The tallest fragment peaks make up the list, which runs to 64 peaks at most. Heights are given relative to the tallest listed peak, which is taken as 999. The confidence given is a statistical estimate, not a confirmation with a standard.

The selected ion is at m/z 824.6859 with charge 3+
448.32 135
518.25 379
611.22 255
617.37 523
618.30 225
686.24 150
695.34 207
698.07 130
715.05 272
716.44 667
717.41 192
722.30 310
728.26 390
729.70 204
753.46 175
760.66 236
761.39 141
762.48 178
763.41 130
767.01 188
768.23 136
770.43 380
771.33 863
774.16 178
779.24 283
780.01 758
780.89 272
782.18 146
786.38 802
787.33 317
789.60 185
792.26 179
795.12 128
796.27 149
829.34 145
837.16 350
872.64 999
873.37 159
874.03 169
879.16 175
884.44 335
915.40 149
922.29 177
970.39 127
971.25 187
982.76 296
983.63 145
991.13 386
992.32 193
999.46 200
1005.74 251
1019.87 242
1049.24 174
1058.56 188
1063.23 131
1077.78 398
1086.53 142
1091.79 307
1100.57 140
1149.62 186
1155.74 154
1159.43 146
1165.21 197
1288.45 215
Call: SSGSGSS(+79.97)VADERVDY(+79.97)VVVDQQK
Est. probability: 50%
Close rivals: SSGSGS(+79.97)SVADERVDY(+79.97)VVVDQQK 30%; SSGS(+79.97)GSSVADERVDY(+79.97)VVVDQQK 10%
The peaks do not settle the modification site.
Species: Homo sapiens
Observed mass: 2471.036 Da
Peak annotations for the first candidate: {"518.25": "y4", "617.37": "y5", "618.30": "y5+i", "715.05": "y11(2+)", "716.44": "y6", "717.41": "y6+i", "767.01": "y20(3+)", "792.26": "prec-98(3+)", "829.34": "b15(2+)", "837.16": "y13(2+)", "872.64": "y14(2+)", "915.40": "b10", "922.29": "y15(2+)", "1005.74": "y16(2+)", "1049.24": "y17(2+)", "1058.56": "y8", "1077.78": "y18(2+)", "1100.57": "y20-98(2+)", "1149.62": "y20(2+)"}

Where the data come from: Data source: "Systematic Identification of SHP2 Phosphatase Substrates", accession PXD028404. Organism(s): Homo sapiens. Experimental condition: strain: HEK293 SHP2 knockout; material: cells; genotype: SHP2 C459S/D425A substrate-trapping mutant; treatment: EGF; extract: SHP2 substrate-trap immunoprecipitation, PolyMAC phosphopeptide enrichment. Protease for the digest: trypsin. MS instrument: LTQ Orbitrap Velos | fragmentation: CID. Fragment tolerance: 0.5 m/z.